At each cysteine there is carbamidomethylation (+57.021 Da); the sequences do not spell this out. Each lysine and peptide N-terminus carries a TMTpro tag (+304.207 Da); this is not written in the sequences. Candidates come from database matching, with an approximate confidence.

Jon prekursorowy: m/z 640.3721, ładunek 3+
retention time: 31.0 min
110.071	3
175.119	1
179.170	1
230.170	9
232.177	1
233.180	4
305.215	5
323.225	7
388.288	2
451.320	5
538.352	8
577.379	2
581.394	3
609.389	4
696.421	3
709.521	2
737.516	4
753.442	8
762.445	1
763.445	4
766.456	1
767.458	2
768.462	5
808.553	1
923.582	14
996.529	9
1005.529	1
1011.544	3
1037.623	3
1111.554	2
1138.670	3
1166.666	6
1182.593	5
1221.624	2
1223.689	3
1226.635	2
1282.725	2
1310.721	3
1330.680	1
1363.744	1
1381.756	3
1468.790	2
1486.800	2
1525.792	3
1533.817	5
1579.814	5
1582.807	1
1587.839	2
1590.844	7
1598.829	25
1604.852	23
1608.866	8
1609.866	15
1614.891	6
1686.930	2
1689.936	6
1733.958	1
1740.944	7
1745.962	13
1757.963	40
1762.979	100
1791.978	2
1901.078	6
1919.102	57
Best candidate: KADNEGSASK (confidence 99%)
Modifications: only the fixed ones | Explained intensity: 31% | Observed mass: 1918.094 Da | Order taken from the database: none
Peak annotations:
mz,ion
451.32,y1 +K
538.35,y2 +S
609.39,y3 +A
696.42,y4 +S
753.44,y5 +G
996.53,y7 +NE
1111.55,y8 +D
1182.59,y9 +A
737.52,b1 +K
808.55,b2 +A
923.58,b3 +D
1037.62,b4 +N
1166.67,b5 +E
1223.69,b6 +G
1310.72,b7 +S
1381.76,b8 +A
1468.79,b9 +S
1363.74,b8-H2O
709.52,a1
1138.67,a5
1282.73,a7
1919.10,precursor
305.22,tag ion

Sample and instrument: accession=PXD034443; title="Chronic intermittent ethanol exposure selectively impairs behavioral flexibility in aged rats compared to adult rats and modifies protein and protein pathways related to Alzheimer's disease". Biological source: Rattus norvegicus. The sample: material: hippocampus; time: young adult (8 weeks old at start); tmt mix: ethanol gavage and water gavage rats; fraction: 4. The peptides result from digestion with trypsin. Analysis was carried out on Q Exactive HF.